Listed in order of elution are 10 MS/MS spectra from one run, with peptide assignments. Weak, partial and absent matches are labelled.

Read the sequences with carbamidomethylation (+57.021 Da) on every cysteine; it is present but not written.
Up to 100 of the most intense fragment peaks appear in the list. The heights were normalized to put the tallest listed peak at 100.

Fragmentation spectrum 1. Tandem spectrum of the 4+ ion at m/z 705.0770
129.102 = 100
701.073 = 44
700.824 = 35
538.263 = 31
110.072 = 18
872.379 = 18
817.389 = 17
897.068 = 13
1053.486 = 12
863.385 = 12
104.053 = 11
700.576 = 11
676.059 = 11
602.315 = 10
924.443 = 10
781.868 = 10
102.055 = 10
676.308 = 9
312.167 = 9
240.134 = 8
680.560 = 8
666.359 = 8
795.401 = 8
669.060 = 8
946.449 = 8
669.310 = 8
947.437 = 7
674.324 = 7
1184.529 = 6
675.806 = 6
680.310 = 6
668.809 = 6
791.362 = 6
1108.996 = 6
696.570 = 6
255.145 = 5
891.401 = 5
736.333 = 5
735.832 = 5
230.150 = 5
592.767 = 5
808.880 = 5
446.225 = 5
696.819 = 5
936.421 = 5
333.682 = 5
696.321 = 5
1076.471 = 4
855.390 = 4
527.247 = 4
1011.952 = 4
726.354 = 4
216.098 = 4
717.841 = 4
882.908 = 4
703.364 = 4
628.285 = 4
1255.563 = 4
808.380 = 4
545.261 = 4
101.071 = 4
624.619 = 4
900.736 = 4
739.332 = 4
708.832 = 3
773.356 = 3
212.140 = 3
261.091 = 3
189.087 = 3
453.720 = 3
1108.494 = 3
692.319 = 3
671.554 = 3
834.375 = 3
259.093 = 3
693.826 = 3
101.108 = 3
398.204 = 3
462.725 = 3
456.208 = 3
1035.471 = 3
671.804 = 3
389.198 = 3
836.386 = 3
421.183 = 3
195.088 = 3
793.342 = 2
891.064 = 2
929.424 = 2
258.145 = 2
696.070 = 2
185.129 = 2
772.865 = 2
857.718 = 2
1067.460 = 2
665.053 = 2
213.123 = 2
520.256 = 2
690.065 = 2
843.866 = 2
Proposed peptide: KTSEGVTNEKGTDSQAMEEEKPEGHV
Assignment confidence: very strong, 99%
Other contenders: none
Calculated monoisotopic mass: 2816.2770 Da; Precursor neutral mass: 2816.279 Da
Interpreted peaks: immonium Q 101.071, a1 101.108, immonium E 102.055, immonium M 104.053, immonium H 110.072, int TS 189.087, int GH 195.088, b2-H2O 212.140, b2-NH3 213.123, int TN 216.098, b2 230.150, int EK-H2O 240.134, y2 255.145, int EK 258.145, int EE 259.093, int ME 261.091, y3 312.167, y6^2 333.682, y7-H2O^2 389.198, y7^2 398.204, int PEGH 421.183, b4 446.225, y8-H2O^2 453.720, y8^2 462.725, y5-H2O 520.256, y9^2 527.247, y5 538.263, b16^3 545.261, y10^2 592.767, b6 602.315, y17^3 624.619, y11^2 628.285, y6 666.359, b13^2 674.324, y12^2 692.319, precursor-H2O^4 700.576, precursor-NH3^4 700.824, precursor-NH3^4 iso1 701.073, b7 703.364, b14-H2O^2 708.832, b14^2 717.841, y13^2 735.832, y13^2 iso1 736.333, y20^3 739.332, b15-H2O^2 772.865, b15-NH3^2 773.356, b15^2 781.868, y22^3 791.362, y14^2 793.342, y7 795.401, b16-H2O^2 808.380, b16-NH3^2 808.880, b16^2 817.389, y23^3 834.375, y15^2 843.866, y24^3 863.385, y16^2 872.379, b17^2 882.908, y25^3 897.068, b25^3 900.736, y8 924.443, b9-NH3 929.424, y17^2 936.421, b9 946.449, b18^2 947.437, b19^2 1011.952, y9-H2O 1035.471, y9 1053.486, b20-H2O^2 1067.460, b20^2 1076.471, y20^2 1108.494, y20^2 iso1 1108.996, y10 1184.529, y11 1255.563

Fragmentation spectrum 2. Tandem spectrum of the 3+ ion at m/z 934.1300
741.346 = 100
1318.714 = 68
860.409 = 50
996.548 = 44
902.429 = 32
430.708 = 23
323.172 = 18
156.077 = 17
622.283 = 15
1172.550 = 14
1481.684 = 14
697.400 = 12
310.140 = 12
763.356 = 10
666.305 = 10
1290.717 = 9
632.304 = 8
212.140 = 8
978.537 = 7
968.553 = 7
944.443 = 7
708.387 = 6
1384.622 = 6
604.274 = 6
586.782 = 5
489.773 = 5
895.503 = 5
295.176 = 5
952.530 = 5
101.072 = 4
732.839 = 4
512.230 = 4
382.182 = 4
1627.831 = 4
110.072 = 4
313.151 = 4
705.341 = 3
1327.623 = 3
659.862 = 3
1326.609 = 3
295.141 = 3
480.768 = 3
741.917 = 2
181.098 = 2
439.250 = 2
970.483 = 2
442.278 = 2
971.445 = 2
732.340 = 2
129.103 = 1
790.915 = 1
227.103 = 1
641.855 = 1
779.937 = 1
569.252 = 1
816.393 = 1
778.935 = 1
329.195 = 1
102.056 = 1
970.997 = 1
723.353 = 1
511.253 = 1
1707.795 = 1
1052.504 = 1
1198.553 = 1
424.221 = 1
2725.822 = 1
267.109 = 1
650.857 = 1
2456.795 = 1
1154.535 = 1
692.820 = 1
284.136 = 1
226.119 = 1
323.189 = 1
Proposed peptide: RATLGPTPTTPPQPPDPSQPPPGPMQH isolated at M+1
Assignment confidence: strong, 90%
Other contenders: none
Calculated monoisotopic mass: 2798.3810 Da; Precursor neutral mass: 2799.368 Da (M+1 peak)
Interpreted peaks: immonium Q 101.072, immonium H 110.072, y1 156.077, int PQ 226.119, y2-NH3 267.109, y2 284.136, int PSQ-H2O 295.141, int PPD 310.140, int PSQ 313.151, int PPQ 323.172, b3 329.195, y7^2 382.182, int TPPQ 424.221, y8^2 430.708, b9-H2O^2 439.250, b4 442.278, b10-H2O^2 489.773, y4 512.230, y5 569.252, y11^2 586.782, int PPDPSQ 622.283, int PPQPPD 632.304, b13-H2O^2 650.857, b13^2 659.862, y6 666.305, y13^2 692.820, b7 697.400, b14^2 708.387, y14-H2O^2 732.340, y14-NH3^2 732.839, y14^2 741.346, y7 763.356, y8 860.409, b9 895.503, y17^2 902.429, y18-NH3^2 944.443, a10 968.553, y9-NH3 971.445, b10-H2O 978.537, b10 996.548, y11-H2O 1154.535, y11 1172.550, a13 1290.717, b13 1318.714, y13 1384.622, y14 1481.684

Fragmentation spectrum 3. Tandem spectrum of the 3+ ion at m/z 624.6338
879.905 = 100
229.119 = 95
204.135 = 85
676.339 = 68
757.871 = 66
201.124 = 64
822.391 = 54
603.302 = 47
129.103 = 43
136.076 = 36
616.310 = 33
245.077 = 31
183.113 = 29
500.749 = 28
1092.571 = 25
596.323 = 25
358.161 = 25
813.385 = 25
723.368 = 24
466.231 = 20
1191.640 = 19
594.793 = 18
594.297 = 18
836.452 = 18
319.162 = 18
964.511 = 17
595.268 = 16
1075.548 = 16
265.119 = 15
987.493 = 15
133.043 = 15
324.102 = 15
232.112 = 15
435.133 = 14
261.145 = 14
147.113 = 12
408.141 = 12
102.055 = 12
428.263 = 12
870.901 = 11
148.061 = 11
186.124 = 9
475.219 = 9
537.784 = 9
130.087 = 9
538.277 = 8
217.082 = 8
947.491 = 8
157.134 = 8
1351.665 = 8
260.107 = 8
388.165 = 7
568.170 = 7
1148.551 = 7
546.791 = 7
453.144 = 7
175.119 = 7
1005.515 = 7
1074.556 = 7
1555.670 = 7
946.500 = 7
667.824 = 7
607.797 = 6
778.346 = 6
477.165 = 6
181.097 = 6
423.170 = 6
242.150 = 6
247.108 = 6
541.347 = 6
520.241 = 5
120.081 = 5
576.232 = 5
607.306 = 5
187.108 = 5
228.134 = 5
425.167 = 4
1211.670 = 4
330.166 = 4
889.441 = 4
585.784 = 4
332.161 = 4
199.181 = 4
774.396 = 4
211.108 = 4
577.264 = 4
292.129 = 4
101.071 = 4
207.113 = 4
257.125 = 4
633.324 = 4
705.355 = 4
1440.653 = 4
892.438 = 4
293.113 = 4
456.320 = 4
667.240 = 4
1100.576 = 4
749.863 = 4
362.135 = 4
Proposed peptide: IDEYCVQQLKEFDGK
Assignment confidence: very strong, 99%
Other contenders: none
Calculated monoisotopic mass: 1870.8771 Da; Precursor neutral mass: 1870.880 Da
Interpreted peaks: immonium Q 101.071, immonium E 102.055, immonium F 120.081, y1-H2O 129.103, y1-NH3 130.087, immonium C(cam) 133.043, immonium Y 136.076, y1 147.113, y2-H2O 186.124, y2-NH3 187.108, a2 201.124, y2 204.135, b2-H2O 211.108, int DE-CO 217.082, int VQ 228.134, b2 229.119, int CV-CO 232.112, int QL 242.150, int DE 245.077, int QQ 257.125, int CV 260.107, int EY-CO 265.119, int EY 293.113, y3 319.162, int YC 324.102, a3 330.166, b3 358.161, int CVQ 388.165, int DEY 408.141, int YCV 423.170, int EYC-H2O 435.133, int EYC 453.144, y4 466.231, int KEFD 520.241, y9-H2O^2 537.784, y9-NH3^2 538.277, y9^2 546.791, int DEYC 568.170, y5-H2O 577.264, y5 595.268, y10^2 596.323, y11-NH3^2 667.824, y11^2 676.339, y6-H2O 705.355, y6 723.368, y12^2 757.871, y13-H2O^2 813.385, y13^2 822.391, y7 836.452, y14-H2O^2 870.901, y14^2 879.905, y8-H2O 946.500, y8-NH3 947.491, y8 964.511, y9-H2O 1074.556, y9-NH3 1075.548, y9 1092.571, y10 1191.640, y11 1351.665

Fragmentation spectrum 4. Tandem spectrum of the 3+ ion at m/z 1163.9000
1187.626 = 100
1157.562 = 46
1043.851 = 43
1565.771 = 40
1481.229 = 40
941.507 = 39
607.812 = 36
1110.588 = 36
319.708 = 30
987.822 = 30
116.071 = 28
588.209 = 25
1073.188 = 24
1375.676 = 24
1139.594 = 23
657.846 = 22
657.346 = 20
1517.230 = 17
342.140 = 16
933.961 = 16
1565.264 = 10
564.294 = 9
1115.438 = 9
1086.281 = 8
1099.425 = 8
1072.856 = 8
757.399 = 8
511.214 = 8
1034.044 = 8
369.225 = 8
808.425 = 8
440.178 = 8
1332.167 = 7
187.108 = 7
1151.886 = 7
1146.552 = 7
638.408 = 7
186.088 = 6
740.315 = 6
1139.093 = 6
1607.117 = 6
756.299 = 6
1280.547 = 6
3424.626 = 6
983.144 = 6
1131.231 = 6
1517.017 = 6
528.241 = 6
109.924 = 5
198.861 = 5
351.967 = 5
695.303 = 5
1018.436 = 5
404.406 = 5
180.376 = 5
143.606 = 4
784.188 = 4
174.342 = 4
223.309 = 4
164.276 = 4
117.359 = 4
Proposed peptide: QGSSPAPDSCQPGPGPSPGLTSIVSGTSEDLRPPR isolated at M+1
Assignment confidence: moderate, 75%
Other contenders: QGSSPAPDSCQ(deam)PGPGPSPGLTSIVSGTSEDLRPPR (very weak, 15%)
A deamidated peptide is hard to tell from a heavier isotope of the unmodified one.
Precursor neutral mass: 3488.678 Da (M+1 peak)
Interpreted peaks (top candidate): b2 186.088, int VS 187.108, y5^2 319.708, b4-H2O 342.140, y3 369.225, b5-NH3 440.178, b6-NH3 511.214, b6 528.241, y10^2 564.294, int PDSCQ 588.209, y11^2 607.812, y5 638.408, y12^2 657.346, y12^2 iso1 657.846, b8 740.315, y14^2 757.399, y18^2 941.507, y32^3 1072.856, y32^3 iso1 1073.188, y22^2 1110.588, b11 1115.438, y23^2 1139.093, y23^2 iso1 1139.594, precursor-H2O^3 1157.562, y24^2 1187.626, y29^2 1481.229, y31^2 1565.264, y31^2 iso1 1565.771

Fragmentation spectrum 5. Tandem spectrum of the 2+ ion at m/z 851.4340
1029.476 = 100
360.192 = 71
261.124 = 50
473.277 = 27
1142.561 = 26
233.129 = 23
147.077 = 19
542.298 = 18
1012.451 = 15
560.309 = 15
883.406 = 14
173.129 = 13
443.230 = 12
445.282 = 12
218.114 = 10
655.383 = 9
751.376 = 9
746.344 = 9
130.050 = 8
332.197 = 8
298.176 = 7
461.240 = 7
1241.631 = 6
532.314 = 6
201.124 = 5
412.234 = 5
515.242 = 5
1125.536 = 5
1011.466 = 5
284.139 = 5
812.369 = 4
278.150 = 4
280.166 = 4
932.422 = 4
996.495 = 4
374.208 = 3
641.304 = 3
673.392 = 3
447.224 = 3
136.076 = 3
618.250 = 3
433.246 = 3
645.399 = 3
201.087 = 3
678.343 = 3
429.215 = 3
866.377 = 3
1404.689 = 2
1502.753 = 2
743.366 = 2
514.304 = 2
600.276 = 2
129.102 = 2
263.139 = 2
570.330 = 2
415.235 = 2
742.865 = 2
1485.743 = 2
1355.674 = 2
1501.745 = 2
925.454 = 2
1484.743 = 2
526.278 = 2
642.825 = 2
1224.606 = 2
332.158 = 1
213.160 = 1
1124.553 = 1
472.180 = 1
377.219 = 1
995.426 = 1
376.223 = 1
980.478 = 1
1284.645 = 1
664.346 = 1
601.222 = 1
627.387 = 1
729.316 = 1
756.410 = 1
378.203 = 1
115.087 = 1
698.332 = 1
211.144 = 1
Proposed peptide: SLPYVLPWKNN(deam)GNAQ
Assignment confidence: strong, 90%
Other contenders: SLPYVLPWKN(deam)NGNAQ (very weak, 5%)
Same sequence; the site is what is uncertain.
Calculated monoisotopic mass: 1700.8522 Da; Precursor neutral mass: 1700.853 Da
Interpreted peaks (top candidate): y1-NH3 130.050, immonium Y 136.076, y1 147.077, a2 173.129, y2-NH3 201.087, b2 201.124, int LP 211.144, int VL 213.160, y2 218.114, int PY-CO 233.129, int PY 261.124, int YV 263.139, b3-H2O 280.166, int PW 284.139, b3 298.176, y3 332.158, int PYV 360.192, int LPY 374.208, int YVL 376.223, int PWK 412.234, a4 433.246, b4-H2O 443.230, b4 461.240, int LPYV 473.277, y9^2 515.242, int PWKN 526.278, a5 532.314, b5-H2O 542.298, b5 560.309, int PYVLP 570.330, y6-NH3 601.222, y6 618.250, int PWKNN(deam) 641.304, a6 645.399, b6-H2O 655.383, b6 673.392, y7-NH3 729.316, y13-NH3^2 742.865, y13-NH3^2 iso1 743.366, y7 746.344, y13^2 751.376, int PYVLPW 756.410, y8 932.422, y9-NH3 1012.451, y9 1029.476, y10-NH3 1125.536, y10 1142.561, y11-NH3 1224.606, y11 1241.631, y12 1404.689, b13 1484.743, b13 iso1 1485.743, y13 1501.745, y13 iso1 1502.753

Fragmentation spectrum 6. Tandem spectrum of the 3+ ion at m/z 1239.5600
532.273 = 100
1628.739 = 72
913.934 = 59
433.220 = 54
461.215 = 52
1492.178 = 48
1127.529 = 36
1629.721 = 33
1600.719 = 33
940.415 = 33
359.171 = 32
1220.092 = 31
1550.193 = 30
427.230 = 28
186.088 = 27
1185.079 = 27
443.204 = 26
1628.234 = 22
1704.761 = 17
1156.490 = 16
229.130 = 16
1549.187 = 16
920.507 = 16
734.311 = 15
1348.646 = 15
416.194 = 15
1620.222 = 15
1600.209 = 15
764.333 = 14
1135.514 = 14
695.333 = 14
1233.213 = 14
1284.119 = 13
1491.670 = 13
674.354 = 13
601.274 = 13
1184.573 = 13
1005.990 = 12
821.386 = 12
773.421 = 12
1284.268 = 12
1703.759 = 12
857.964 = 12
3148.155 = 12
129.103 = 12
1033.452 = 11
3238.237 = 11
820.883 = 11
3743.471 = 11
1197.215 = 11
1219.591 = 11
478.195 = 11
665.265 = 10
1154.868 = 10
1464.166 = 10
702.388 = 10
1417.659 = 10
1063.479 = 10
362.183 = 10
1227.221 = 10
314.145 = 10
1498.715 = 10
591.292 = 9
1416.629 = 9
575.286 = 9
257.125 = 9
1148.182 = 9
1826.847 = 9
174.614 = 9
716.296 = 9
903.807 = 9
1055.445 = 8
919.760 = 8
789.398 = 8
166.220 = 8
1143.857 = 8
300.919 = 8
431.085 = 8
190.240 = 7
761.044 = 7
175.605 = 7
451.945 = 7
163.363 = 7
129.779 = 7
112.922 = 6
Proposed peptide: AGGAGFGTDGDDQ(deam)EAINEAISVKQEVTDMNYPSNKS
Assignment confidence: weak, 55%
Other contenders: AGGAGFGTDGDDQEAIN(deam)EAISVKQEVTDMNYPSNKS (very weak, 25%); AGGAGFGTDGDDQEAINEAISVKQEVTDMNYPSNKS isolated at M+1 (very weak, 20%)
Precursor neutral mass: 3715.658 Da
Interpreted peaks (top candidate): b3 186.088, a4 229.130, b4 257.125, b5 314.145, int PSNK 427.230, a6 433.220, b6-H2O 443.204, b6 461.215, y5 532.273, b8-H2O 601.274, y6 695.333, b9-H2O 716.296, b9 734.311, y14^2 820.883, y14^2 iso1 821.386, y16^2 913.934, y8 940.415, y18^2 1005.990, y9 1055.445, y20^2 1127.529, y10 1156.490, y22^2 1219.591, y23^2 1284.119, y24^2 1348.646, y27^2 1492.178, y29^2 1600.209, y29^2 iso1 1600.719, y30-NH3^2 1620.222, y30^2 1628.739, y16 1826.847

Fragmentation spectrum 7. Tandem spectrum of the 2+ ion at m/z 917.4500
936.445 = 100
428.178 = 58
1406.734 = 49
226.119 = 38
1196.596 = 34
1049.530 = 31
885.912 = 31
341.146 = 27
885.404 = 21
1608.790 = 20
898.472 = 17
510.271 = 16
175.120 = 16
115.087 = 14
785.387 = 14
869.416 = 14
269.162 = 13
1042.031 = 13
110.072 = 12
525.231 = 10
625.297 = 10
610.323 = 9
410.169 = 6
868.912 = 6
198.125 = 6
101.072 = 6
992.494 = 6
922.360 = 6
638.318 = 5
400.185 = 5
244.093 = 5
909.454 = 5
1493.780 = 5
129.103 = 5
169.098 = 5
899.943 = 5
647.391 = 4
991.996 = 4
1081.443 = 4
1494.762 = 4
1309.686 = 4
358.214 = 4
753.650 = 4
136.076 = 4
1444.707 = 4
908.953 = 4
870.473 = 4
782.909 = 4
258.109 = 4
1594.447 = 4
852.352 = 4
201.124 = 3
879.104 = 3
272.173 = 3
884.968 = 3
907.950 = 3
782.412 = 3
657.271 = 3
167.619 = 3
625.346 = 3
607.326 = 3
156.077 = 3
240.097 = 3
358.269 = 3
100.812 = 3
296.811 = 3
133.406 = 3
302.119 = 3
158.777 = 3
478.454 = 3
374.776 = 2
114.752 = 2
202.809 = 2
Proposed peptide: PQDSPIFLPVDDTSFR
Assignment confidence: strong, 90%
Other contenders: none
Calculated monoisotopic mass: 1832.8945 Da; Precursor neutral mass: 1832.885 Da
Interpreted peaks: immonium Q 101.072, y1 175.120, a2 198.125, b2 226.119, int QD 244.093, b3 341.146, int PIF 358.214, a4 400.185, b4-H2O 410.169, b4 428.178, y4 510.271, b5 525.231, a6 610.323, y5 625.297, b6 638.318, b7 785.387, a8 870.473, b8 898.472, precursor-NH3^2 908.953, precursor-NH3^2 iso1 909.454, y8 936.445, y9 1049.530, y10 1196.596, y11 1309.686, y12 1406.734, y13 1493.780, y14 1608.790

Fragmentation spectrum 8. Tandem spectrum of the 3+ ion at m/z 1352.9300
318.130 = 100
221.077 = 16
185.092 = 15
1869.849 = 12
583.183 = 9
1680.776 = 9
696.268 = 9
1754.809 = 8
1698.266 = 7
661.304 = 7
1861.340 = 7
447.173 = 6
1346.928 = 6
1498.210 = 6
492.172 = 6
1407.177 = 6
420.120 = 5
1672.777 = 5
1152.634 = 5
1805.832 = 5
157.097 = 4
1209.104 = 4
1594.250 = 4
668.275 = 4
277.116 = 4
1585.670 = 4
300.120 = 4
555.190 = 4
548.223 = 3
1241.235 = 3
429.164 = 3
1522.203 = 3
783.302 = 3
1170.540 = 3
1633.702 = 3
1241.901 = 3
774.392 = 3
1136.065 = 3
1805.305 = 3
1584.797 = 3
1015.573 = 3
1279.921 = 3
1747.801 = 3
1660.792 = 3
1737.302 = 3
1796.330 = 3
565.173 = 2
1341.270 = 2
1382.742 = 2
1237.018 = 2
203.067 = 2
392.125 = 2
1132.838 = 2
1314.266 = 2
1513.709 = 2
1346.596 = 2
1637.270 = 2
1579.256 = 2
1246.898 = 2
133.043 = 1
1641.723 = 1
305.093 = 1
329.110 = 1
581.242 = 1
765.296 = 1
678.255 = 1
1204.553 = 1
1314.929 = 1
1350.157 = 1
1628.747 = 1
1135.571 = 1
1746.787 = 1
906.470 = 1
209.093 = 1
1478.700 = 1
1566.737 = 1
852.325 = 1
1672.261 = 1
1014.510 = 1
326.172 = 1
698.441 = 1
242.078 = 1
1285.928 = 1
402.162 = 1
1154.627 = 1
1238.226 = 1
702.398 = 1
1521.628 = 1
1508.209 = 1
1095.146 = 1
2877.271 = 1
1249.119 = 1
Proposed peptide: DSGCYISSGNSDNGKEDLESENLSDMVHKIIITEPSD isolated at M+1
Assignment confidence: strong, 90%
Other contenders: none
Calculated monoisotopic mass: 4054.7896 Da; Precursor neutral mass: 4055.768 Da (M+1 peak)
Interpreted peaks: immonium C(cam) 133.043, int PS-CO 157.097, int PS 185.092, b2 203.067, y2 221.077, b3-H2O 242.078, y3-H2O 300.120, int SGC 305.093, y3 318.130, a4 392.125, b4 420.120, y4-H2O 429.164, y4 447.173, y5 548.223, a5 555.190, b5-H2O 565.173, b5 583.183, y6 661.304, a6 668.275, b6-H2O 678.255, b6 696.268, b7-H2O 765.296, y7 774.392, b7 783.302, b8-H2O 852.325, y16^2 906.470, y18^2 1014.510, y9 1015.573, y20^2 1135.571, y20^2 iso1 1136.065, y10 1152.634, y36^3 1314.266, precursor-H2O^3 1346.596, precursor-NH3^3 1346.928, y24^2 1350.157, y12 1382.742, y25^2 1407.177, y27^2 1508.209, y14 1584.797, y30-NH3^2 1628.747, y30^2 1637.270, b30^2 1641.723, y31-NH3^2 1672.261, y31-NH3^2 iso1 1672.777, y31^2 1680.776, b31^2 1698.266, y32^2 1737.302, b32^2 1754.809, b33-H2O^2 1796.330, b33^2 1805.305, b34-NH3^2 1861.340, b34^2 1869.849

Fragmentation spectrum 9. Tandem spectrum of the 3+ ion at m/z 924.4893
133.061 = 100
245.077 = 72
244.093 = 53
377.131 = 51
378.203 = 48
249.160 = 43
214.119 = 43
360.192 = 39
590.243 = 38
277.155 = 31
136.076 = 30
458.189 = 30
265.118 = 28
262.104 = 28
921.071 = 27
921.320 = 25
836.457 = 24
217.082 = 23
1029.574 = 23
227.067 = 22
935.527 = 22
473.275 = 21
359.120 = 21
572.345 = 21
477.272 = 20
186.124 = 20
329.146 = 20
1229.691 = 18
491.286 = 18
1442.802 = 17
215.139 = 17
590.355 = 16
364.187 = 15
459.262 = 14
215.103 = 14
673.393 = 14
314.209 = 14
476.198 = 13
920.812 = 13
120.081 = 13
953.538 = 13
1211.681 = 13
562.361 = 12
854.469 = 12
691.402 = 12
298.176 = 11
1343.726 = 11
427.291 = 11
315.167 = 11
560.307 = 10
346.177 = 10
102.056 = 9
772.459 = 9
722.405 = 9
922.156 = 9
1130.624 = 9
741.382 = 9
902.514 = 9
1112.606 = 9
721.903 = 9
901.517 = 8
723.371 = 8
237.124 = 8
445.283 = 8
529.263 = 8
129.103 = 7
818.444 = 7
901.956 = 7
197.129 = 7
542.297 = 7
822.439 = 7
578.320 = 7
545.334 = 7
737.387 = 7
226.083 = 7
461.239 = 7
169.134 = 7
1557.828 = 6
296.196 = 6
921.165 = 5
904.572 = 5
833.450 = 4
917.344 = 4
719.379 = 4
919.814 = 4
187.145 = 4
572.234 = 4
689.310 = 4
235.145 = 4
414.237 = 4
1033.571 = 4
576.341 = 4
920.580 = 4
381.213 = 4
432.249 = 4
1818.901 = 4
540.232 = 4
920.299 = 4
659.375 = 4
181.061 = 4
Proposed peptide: LYTLVTYVPVTTFKNLQTVNVDEN
Assignment confidence: very strong, 99%
Other contenders: none
Calculated monoisotopic mass: 2770.4429 Da; Precursor neutral mass: 2770.446 Da
Interpreted peaks: immonium E 102.056, immonium F 120.081, y1 133.061, immonium Y 136.076, int VP-CO 169.134, int VN-CO 186.124, int TL-CO 187.145, int VP 197.129, int VN 214.119, int VD 215.103, int TL 215.139, int YT-CO 237.124, y2-H2O 244.093, y2-NH3 245.077, a2 249.160, y2 262.104, int YT 265.118, b2 277.155, int VPV 296.196, int PVT 298.176, int TLV 314.209, int TVN 315.167, int NVD 329.146, int VTY-H2O 346.177, y3-H2O 359.120, b3-H2O 360.192, int VTY 364.187, y3 377.131, b3 378.203, int TVNV 414.237, y4-H2O 458.189, int YVPV 459.262, int TYVP 461.239, b4-H2O 473.275, y4 476.198, int YTLV 477.272, b4 491.286, a5 562.361, y5-H2O 572.234, b5-H2O 572.345, y5 590.243, b5 590.355, b6-H2O 673.393, y6 689.310, b6 691.402, b7-H2O 836.457, b7 854.469, b8-H2O 935.527, b8 953.538, b18-NH3^2 1033.571

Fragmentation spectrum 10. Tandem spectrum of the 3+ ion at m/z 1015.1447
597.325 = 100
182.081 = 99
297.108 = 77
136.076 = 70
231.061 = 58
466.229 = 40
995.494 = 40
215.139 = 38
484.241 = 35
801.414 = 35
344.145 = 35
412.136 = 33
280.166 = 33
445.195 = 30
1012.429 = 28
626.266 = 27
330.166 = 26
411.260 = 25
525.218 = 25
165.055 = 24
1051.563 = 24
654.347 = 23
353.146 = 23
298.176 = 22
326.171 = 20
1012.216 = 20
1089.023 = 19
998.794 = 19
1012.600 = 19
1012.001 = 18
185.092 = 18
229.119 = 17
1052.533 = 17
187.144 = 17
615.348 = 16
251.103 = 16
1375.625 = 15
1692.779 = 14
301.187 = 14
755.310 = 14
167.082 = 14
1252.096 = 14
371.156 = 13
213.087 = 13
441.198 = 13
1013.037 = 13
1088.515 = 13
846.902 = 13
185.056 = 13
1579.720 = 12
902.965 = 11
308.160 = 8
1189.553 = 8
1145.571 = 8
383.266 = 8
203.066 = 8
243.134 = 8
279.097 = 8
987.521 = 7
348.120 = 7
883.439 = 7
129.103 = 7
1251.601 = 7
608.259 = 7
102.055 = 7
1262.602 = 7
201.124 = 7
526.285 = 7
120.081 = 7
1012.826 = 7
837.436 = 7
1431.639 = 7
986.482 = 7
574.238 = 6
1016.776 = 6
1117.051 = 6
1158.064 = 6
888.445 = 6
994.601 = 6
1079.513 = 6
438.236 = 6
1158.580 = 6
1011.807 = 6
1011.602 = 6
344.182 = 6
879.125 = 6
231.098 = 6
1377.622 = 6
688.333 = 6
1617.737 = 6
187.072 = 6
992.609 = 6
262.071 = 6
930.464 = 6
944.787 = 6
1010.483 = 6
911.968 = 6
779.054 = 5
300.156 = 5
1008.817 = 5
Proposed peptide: ADPSLLGFSVNASSERLNMGEIETLDDY
Assignment confidence: very strong, 99%
Other contenders: none
Calculated monoisotopic mass: 3042.4128 Da; Precursor neutral mass: 3042.412 Da
Interpreted peaks: immonium E 102.055, immonium F 120.081, immonium Y 136.076, int PS-H2O 167.082, y1 182.081, int PS 185.092, b2 187.072, int TL-CO 187.144, int SL 201.124, int DD-CO 203.066, int DP 213.087, int TL 215.139, int LD 229.119, int DD 231.061, int ET 231.098, int EI 243.134, y2-H2O 279.097, int PSL-H2O 280.166, y2 297.108, int PSL 298.176, int GEI 300.156, int IET-H2O 326.171, int TLD 330.166, int LDD 344.145, int IET 344.182, b4-H2O 353.146, b4 371.156, int PSLL 411.260, y3 412.136, int TLDD 445.195, b5-H2O 466.229, b5 484.241, y4 525.218, b6 597.325, y5-H2O 608.259, int PSLLGF 615.348, y5 626.266, b7 654.347, y6 755.310, b8 801.414, b9 888.445, b19-H2O^2 986.482, b10 987.521, b19^2 995.494, b21-H2O^2 1079.513, b21^2 1088.515, b21^2 iso1 1089.023, b24-NH3^2 1251.601, b24-NH3^2 iso1 1252.096

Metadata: This one is from Homo sapiens. Method used for fragmentation: HCD.